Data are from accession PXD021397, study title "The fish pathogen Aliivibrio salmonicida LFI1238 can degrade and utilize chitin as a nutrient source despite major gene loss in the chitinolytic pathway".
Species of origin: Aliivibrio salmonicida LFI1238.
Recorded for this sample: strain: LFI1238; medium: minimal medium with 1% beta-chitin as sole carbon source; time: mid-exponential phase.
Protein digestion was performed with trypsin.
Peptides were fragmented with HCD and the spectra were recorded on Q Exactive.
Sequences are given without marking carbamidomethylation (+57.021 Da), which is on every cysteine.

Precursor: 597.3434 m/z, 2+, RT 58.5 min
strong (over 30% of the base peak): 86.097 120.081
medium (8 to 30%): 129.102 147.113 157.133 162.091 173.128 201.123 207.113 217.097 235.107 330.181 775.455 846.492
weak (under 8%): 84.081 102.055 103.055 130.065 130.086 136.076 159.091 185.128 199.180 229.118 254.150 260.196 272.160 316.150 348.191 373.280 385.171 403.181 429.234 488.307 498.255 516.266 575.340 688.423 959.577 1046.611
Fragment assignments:
* 147.113 = y_1 +K
* 260.196 = y_2 +L
* 373.280 = y_3 +L
* 488.307 = y_4 +D
* 575.340 = y_5 +S
* 688.423 = y_6 +L
* 775.455 = y_7 +S
* 846.492 = y_8 +A
* 959.577 = y_9 +L
* 1046.611 = y_10 +S
* 235.107 = b_2 +FS
* 348.191 = b_3 +L
* 129.102 = y_1-18
* 130.086 = y_1-17
* 217.097 = b_2-18
* 330.181 = b_3-18
* 207.113 = a_2
* 157.133 = internal LA-28
* 173.128 = internal SL-28
* 185.128 = internal LA
* 201.123 = internal SL
* 229.118 = internal DL
* 254.150 = internal SLA-18
* 272.160 = internal SLA
* 316.150 = internal LSD
* 403.181 = internal SLSD
* 429.234 = internal LSDL
* 84.081 = K-17 immonium
* 86.097 = L/I immonium
* 120.081 = F immonium
Leading candidate: FSLASLSDLLK - 99%
PTMs: none; Formula: C55H92N12O17; Monoisotopic mass: 1192.6703 Da; Precursor error: +1.6 ppm; Share of listed intensity explained: 93%; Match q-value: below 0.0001; Protein match: protein-glutamate O-methyltransferase (cheR, B6EJG9); Position in protein: 45-55; Organism: Aliivibrio salmonicida